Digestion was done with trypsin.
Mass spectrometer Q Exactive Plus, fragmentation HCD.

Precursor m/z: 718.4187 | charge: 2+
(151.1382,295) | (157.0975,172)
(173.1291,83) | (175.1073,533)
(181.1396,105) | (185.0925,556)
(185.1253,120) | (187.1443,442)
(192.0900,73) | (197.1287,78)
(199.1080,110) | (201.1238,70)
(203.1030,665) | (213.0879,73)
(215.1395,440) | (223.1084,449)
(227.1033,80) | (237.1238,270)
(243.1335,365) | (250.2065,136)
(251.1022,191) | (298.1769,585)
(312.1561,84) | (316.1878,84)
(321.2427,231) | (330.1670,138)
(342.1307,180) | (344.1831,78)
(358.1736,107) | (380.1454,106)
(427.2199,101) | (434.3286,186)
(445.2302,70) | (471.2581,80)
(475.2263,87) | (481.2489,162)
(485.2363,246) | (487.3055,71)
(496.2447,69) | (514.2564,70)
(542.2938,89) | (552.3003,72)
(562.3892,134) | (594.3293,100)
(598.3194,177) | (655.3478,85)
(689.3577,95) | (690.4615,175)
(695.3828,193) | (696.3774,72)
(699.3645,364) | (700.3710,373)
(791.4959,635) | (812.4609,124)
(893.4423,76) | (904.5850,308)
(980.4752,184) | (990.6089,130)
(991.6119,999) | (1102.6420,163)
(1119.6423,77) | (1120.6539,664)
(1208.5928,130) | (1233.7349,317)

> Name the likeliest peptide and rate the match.
TTLESLTQQLAVK[Label:2H(4)] (0.99)

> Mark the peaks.
y1 = 151.14, y2 = 250.21, y3 = 321.24, y4 = 434.33, y5 = 562.39, y7 = 791.50, y8 = 904.59, y9 = 991.61, y10 = 1120.65, y11 = 1233.73, b2 = 203.10, b3 = 316.19, b4 = 445.23, y9-H2O^2 = 487.31, y10-H2O = 1102.64, b2-H2O = 185.09, b3-H2O = 298.18, b4-H2O = 427.22, b5-H2O = 514.26, a2 = 175.11, int SL-CO = 173.13, int TL-CO = 187.14, int TL-H2O = 197.13, int SL = 201.12, int TL = 215.14, int LE = 243.13, int LES-H2O = 312.16, int LES = 330.17, int TLE = 344.18, int TQQ = 358.17, int LTQQ = 471.26

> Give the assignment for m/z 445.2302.
m/z 445.2302: b4, the first 4 residues (TTLE), charge 1+.

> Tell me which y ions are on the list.
y1, y2, y3, y4, y5, y7, y8, y9, y10 and y11.

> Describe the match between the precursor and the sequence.
Compared with the calculated m/z (718.4189), the error amounts to -0.2 ppm.

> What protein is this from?
Transcription factor SOX-5 (SOX5, P35711), residues 499 to 511.